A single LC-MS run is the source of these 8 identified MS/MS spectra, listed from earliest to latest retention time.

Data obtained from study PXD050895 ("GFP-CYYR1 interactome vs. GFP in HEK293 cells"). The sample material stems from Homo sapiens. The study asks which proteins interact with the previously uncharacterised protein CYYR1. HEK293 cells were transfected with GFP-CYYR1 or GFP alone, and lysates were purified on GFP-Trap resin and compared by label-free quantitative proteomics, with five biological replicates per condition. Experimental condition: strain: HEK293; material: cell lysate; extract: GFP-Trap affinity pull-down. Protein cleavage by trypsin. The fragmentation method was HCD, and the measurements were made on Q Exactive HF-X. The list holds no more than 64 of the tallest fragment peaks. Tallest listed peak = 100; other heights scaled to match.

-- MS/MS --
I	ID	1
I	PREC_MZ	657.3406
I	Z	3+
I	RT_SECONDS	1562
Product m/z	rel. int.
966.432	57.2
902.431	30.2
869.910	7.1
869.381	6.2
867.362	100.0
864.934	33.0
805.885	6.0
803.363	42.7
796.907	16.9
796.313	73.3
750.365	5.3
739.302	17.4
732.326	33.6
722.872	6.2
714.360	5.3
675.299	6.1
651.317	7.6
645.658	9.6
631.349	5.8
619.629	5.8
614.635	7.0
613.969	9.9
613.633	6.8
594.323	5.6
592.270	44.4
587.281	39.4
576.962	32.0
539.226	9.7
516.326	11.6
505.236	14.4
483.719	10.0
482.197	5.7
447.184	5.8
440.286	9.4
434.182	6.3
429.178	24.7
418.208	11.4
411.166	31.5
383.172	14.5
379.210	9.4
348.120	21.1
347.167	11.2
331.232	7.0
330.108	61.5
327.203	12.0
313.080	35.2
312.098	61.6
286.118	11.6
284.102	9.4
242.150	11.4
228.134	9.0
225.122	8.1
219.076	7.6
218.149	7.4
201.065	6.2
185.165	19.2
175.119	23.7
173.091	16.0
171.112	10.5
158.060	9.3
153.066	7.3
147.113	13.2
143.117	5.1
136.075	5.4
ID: LQHFQELGEEKDNRVK
Confidence: 0.90
Matched peaks: y1 147.113 | y4 516.326 | y5 631.349 | y10(2+) 594.323 | y12(2+) 722.872 | y14(2+) 864.934 | y14(3+) 576.962 | b2 242.150 | b3 379.210 | y12-17(2+) 714.360 | b2-17 225.122

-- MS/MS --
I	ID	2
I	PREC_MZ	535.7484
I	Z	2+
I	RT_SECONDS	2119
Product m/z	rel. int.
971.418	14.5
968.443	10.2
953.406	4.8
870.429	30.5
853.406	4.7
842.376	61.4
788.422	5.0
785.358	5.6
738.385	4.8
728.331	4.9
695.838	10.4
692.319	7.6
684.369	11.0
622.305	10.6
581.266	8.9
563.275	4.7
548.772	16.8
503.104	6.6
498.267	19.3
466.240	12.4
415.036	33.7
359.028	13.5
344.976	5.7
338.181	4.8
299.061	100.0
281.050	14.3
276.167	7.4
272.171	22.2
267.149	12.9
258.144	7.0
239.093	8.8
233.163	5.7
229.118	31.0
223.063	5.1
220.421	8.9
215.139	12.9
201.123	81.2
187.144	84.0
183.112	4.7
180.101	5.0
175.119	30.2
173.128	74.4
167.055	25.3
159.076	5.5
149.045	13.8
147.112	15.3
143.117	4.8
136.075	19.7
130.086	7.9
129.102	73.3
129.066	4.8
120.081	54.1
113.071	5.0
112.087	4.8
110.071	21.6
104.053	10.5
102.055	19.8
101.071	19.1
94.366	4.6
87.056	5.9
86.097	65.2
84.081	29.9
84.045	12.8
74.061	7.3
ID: VEGGFDQYR
Confidence: 0.99
Matched peaks: y1 175.119 | y2 338.181 | y3 466.240 | y4 581.266 | y5 728.331 | y6 785.358 | y7 842.376 | y8 971.418 | b2 229.118 | y8-18 953.406 | a2 201.123 | a3 258.144 | imm. E-18 84.045 | imm. Q 101.071 | imm. E 102.055 | imm. R-17 112.087 | imm. F 120.081 | imm. Y 136.075

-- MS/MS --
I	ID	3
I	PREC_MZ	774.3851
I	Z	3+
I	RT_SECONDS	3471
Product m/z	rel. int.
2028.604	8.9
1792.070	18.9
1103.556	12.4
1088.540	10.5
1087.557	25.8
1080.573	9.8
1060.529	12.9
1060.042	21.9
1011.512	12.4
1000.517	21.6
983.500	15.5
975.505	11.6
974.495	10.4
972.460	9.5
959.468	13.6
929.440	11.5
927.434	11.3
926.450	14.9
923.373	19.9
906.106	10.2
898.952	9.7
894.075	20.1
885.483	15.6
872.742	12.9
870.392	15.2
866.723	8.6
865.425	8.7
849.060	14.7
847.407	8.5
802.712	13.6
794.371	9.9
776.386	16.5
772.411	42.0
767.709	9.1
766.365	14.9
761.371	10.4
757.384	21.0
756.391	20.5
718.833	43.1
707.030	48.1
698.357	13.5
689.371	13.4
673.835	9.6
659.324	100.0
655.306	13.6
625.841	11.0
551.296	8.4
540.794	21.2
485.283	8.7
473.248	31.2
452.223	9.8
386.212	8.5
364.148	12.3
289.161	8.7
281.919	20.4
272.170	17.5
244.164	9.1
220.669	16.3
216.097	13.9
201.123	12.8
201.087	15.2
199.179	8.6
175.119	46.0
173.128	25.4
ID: KAVEKGEEDTFSDLIWSNPR
Confidence: 0.90
Matched peaks: y1 175.119 | y2 272.170 | y3 386.212 | y4 473.248 | y5 659.324 | y6 772.411 | y7 885.483 | y8 1000.517 | y9 1087.557 | b13(2+) 718.833 | y8-17 983.500 | b14-18(2+) 766.365 | b17-18(2+) 959.468 | int(DTF) 364.148

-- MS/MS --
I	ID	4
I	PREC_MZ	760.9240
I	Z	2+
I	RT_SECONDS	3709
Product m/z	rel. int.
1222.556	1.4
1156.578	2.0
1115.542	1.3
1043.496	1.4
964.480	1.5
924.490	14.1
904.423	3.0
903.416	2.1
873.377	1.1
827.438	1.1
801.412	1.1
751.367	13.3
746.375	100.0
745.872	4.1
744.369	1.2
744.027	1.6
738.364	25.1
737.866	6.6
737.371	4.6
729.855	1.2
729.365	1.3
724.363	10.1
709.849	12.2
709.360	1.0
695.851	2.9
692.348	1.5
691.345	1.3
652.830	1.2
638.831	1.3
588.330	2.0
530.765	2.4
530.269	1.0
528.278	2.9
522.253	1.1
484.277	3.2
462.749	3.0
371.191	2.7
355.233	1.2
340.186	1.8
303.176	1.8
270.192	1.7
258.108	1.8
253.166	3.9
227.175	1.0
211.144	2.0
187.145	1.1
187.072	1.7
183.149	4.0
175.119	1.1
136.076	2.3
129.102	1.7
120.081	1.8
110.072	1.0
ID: ILQELPPLGGGAEAR
Confidence: 0.90
Matched peaks: y1 175.119 | y9 827.438 | y10 924.490 | y10(2+) 462.749 | b2 227.175 | b3 355.233 | b4 484.277 | y13-18(2+) 638.831

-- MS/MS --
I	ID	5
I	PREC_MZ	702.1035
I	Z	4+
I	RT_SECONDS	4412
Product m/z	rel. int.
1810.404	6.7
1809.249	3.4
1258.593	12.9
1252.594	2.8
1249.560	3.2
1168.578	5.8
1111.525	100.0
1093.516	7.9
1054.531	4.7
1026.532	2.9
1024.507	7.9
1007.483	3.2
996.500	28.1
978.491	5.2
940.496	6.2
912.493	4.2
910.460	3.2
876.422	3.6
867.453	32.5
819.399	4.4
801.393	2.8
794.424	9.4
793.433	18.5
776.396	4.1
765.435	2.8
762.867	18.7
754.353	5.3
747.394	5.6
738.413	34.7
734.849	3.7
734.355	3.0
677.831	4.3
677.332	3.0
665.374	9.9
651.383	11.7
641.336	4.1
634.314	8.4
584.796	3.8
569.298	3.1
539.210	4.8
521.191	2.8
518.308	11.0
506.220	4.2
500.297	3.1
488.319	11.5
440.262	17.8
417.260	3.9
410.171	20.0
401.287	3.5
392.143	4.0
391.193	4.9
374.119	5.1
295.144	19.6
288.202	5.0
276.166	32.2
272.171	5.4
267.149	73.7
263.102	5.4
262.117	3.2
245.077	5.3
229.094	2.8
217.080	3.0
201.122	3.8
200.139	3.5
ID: RLFTFQFNNLGNTDINYIKDDTR
Confidence: 0.99
Matched peaks: y2 276.166 | y3 391.193 | y4 506.220 | y5 634.314 | y6 747.394 | y7 910.460 | y8 1024.507 | y9(2+) 569.298 | y11(2+) 677.332 | y12(2+) 734.355 | y13(2+) 762.867 | y14(2+) 819.399 | y15(2+) 876.422 | b3 417.260 | b4 518.308 | b5 665.374 | b6 793.433 | b7 940.496 | b8 1054.531 | b9 1168.578 | b9(2+) 584.796 | b10(2+) 641.336 | y8-17 1007.483 | y13-17(2+) 754.353 | b4-18 500.297 | b6-17 776.396 | a6 765.435 | y11(2+) 13C 677.831

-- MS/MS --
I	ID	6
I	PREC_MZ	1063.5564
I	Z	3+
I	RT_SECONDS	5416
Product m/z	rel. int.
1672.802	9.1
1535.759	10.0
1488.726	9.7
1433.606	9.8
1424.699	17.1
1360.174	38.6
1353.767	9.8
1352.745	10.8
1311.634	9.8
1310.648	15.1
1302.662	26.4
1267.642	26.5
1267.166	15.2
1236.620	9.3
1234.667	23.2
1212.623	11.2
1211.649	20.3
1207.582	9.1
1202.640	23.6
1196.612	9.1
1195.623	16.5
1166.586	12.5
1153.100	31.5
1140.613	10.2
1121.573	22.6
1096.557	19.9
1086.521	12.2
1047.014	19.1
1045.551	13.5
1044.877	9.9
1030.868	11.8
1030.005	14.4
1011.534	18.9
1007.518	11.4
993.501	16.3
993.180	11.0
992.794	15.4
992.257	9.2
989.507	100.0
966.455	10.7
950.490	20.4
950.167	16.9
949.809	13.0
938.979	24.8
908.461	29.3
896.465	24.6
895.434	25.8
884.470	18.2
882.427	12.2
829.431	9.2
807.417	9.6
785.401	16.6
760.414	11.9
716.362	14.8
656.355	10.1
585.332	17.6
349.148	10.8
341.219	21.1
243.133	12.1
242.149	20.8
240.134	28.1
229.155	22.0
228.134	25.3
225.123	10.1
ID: VLEKDAEVIVDWRPLDDALDSSSILYAR
Confidence: 0.90
Matched peaks: y11 1195.623 | y12 1310.648 | y16(2+) 896.465 | y17(2+) 989.507 | y18(2+) 1047.014 | y19(2+) 1096.557 | y20(2+) 1153.100 | y21(2+) 1202.640 | y22(2+) 1267.166 | y23(2+) 1302.662 | y24(2+) 1360.174 | y26(2+) 1488.726 | b5 585.332 | b6 656.355 | b7 785.401 | b8 884.470 | b11 1211.649 | y9-18 993.501

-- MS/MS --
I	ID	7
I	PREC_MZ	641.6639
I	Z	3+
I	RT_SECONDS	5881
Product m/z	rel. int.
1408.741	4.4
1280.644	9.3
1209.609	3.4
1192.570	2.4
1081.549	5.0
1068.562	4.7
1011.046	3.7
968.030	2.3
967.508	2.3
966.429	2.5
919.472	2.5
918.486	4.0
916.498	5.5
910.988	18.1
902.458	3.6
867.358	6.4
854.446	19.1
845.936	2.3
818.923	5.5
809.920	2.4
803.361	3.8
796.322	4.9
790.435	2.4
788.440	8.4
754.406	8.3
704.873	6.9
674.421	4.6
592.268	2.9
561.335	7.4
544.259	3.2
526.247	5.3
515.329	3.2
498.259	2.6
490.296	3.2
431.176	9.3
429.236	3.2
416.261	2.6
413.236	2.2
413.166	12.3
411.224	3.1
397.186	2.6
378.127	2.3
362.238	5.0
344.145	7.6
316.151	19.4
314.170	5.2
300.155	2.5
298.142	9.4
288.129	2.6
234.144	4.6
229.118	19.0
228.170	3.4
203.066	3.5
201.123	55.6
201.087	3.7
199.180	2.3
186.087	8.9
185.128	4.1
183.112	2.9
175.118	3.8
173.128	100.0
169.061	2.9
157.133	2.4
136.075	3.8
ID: GQIAFDDFIQGCIVLQR
Confidence: 0.90
Matched peaks: y1 175.118 | y3 416.261 | y4 515.329 | y7 788.440 | y8 916.498 | b2 186.087 | b11 1192.570 | b2-17 169.061
Probably co-isolated: SLDLDSIIAEVKAQYEDIAQKSK [z=4] - b2 201.123 | y2 234.144 | b3 316.151 | y3 362.238 | b4 429.236 | y4 490.296 | b5 544.259 | y5 561.335 | y6 674.421 | y8 918.486 | y9 1081.549 | y10 1209.609 | y11 1280.644 | y12 1408.741

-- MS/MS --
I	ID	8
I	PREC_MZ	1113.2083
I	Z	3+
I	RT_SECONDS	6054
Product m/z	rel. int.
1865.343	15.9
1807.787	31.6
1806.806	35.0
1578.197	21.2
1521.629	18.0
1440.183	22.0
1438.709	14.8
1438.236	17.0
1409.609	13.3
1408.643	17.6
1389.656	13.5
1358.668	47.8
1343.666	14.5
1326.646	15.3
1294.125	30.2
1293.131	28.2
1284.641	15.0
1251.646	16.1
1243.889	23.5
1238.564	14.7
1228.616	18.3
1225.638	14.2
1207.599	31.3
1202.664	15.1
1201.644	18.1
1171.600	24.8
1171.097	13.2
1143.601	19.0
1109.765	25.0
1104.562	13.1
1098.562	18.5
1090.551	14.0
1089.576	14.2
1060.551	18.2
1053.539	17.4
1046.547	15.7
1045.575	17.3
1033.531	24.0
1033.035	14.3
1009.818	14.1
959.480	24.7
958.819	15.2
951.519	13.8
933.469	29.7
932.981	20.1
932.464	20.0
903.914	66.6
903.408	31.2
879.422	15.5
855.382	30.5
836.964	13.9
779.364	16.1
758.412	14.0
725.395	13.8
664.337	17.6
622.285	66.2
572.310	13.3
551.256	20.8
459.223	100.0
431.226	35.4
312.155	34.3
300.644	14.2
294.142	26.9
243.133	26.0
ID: [-17.0265]-QTVFYMEDYLTVKTGEEIFGTIGM[+15.9949]RPNAK
Confidence: 0.90
Matched peaks: y10 1060.551 | y11 1207.599 | y17(2+) 932.981 | y19(2+) 1033.035 | y20(2+) 1089.576 | y21(2+) 1171.097 | y22(2+) 1228.616 | y23(2+) 1293.131 | y24(2+) 1358.668 | y25(2+) 1440.183 | b3 312.155 | b4 459.223 | b5 622.285 | y23-17(2+) 1284.641 | b3-18 294.142 | a4 431.226 | y19(2+) 13C 1033.531 | y21(2+) 13C 1171.600